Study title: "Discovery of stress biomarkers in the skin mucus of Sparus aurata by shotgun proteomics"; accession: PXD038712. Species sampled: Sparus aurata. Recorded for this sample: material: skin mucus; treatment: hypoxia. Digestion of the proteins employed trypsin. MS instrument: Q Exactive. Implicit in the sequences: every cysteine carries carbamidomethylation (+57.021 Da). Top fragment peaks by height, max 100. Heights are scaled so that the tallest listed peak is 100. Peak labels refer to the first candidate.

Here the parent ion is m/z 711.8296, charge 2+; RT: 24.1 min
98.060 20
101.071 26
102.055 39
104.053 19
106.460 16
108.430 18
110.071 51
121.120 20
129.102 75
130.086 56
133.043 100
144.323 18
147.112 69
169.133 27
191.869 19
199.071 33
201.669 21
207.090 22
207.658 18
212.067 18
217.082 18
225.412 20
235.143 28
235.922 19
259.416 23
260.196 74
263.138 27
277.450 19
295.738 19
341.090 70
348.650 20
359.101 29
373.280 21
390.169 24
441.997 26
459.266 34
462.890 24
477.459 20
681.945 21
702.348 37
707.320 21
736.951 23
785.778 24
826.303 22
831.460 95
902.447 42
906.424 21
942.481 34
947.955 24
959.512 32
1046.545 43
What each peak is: imm(Q) 101.071; a1 102.055; y1-H2O 129.102; y1-NH3 130.086; imm(C(cam)) 133.043; y1 147.112; b2-H2O 199.071; b2 217.082; y2 260.196; b3-H2O 359.101; y3 373.280; y7 831.460; y8-NH3 942.481; y8 959.512; y9 1046.545
Peptide matches:
* ESCSQSNQELIK (firm)
Modified residues: only the fixed ones; Monoisotopic mass: 1421.6457 Da; Precursor mass error: -0.7 ppm; Bonds covered: 7 of 11; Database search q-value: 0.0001; Measured neutral mass: 1421.645 Da